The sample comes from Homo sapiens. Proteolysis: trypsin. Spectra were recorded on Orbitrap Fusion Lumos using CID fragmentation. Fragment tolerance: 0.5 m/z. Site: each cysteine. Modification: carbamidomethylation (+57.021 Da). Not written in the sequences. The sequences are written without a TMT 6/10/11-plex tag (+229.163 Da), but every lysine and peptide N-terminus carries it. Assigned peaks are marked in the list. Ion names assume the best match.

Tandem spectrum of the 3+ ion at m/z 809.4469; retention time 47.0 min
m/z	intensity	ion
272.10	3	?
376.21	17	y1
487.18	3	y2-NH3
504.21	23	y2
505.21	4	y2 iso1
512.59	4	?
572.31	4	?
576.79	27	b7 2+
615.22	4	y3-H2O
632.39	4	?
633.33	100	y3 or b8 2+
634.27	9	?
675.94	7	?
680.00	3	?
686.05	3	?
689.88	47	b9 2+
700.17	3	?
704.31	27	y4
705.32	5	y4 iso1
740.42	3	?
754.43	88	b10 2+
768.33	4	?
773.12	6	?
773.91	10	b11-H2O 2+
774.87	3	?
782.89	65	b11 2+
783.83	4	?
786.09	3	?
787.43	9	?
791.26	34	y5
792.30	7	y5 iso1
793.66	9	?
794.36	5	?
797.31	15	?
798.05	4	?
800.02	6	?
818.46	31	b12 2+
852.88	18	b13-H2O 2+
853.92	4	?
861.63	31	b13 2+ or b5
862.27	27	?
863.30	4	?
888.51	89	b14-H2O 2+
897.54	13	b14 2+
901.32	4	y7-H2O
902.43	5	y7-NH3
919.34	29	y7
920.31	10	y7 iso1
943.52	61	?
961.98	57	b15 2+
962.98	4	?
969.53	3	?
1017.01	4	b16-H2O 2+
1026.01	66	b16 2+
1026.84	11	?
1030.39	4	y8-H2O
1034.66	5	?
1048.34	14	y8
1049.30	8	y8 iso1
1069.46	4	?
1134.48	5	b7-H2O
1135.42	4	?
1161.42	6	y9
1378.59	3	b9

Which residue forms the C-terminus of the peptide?
Residue: lysine (K).

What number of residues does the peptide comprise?
17 residues long.

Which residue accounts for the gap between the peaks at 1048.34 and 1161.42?
A difference of 113.08 is observed; it matches leucine or isoleucine (L/I), residue mass 113.08.

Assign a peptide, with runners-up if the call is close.
* SFHIFYQLIEGASAEQK (confident, 99%)